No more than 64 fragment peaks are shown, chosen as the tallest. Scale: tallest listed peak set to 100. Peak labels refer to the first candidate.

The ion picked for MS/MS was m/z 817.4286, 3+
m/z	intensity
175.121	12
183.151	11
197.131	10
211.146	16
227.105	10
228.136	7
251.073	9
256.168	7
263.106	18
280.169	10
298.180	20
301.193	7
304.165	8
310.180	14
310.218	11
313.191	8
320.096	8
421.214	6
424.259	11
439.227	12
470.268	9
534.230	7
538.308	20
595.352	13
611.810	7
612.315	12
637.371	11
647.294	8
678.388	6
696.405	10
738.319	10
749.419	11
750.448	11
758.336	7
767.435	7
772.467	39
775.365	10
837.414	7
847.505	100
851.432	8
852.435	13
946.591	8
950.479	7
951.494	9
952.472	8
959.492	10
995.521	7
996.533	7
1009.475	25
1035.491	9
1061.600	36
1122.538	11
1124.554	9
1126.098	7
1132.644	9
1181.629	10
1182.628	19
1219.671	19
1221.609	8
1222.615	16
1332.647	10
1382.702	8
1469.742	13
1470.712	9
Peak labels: y7 at 847.505 | y9 at 1061.600 | int(PLS) at 298.180 | y11 at 1219.671 | y2 at 310.180 | y13 at 1469.742 | int(PLSPTV) at 595.352 | y3 at 439.227 | int(VPL) at 310.218 | y6 at 750.448 | y5 at 637.371 | y7²⁺ at 424.259 | b8-H2O at 749.419 | y22-NH3²⁺ at 1181.629 | int(PLS-H2O) at 280.169 | b5 at 470.268 | y10 at 1132.644 | y12 at 1382.702 | b8 at 767.435 | y3-H2O at 421.214
Leading candidate: ATPLSPTVTLSM[Dioxidation]SADVPLVVEYK, fairly confident
Precursor error: -0.9 ppm
Share of listed intensity explained: 42%
Backbone bonds with an ion: 12 of 22
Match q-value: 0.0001
Precursor neutral mass: 2449.264 Da
Stretches of unproven order: A1-S5, P6-V8, T9-L10, D15-V16, Y22-K23

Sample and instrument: The biological material was derived from Sus scrofa. Conditions of this sample: material: small intestinal submucosa; treatment: decellularized (commercial). Digestion was done with trypsin. The instrument used was Orbitrap Fusion.